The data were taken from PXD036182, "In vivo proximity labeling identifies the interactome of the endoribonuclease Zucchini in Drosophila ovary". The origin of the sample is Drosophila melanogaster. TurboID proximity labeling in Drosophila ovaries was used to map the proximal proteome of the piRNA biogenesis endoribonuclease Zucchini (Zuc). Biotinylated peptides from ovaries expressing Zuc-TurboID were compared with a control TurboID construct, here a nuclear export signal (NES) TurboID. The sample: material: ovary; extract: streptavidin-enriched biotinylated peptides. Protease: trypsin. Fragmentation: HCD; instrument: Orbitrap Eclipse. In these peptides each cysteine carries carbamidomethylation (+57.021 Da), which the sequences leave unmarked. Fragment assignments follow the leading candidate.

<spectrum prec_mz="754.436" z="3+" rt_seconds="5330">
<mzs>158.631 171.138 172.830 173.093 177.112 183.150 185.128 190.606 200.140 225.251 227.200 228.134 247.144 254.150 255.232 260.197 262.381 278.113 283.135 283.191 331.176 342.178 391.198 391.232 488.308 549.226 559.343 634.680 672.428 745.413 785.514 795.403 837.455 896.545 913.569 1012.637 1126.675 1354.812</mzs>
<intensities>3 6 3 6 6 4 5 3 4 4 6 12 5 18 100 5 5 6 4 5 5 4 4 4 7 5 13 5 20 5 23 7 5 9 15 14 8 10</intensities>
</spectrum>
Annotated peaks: b2 = 173.093, b3-18 = 254.150, y2 = 260.197, NLN internal = 342.178, NYI internal = 391.198, y4 = 488.308, y5 = 559.343, y6 = 672.428, y7 = 785.514, b7 = 795.403, y8-17 = 896.545, y8 = 913.569, y9 = 1012.637, y10 = 1126.675
Candidate: ATVFVNYINLNVQLLALDLK
Conf.: 99%
Next best: none
Molecular formula: C106H173N25O29 | Theoretical neutral mass: 2260.2831 Da | Bonds covered: 10 of 19 | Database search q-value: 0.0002 | Organism: Drosophila melanogaster | Order not fixed by the main ion series: A1-T2, V3-Y7, I8-L10, L17-D18, L19-K20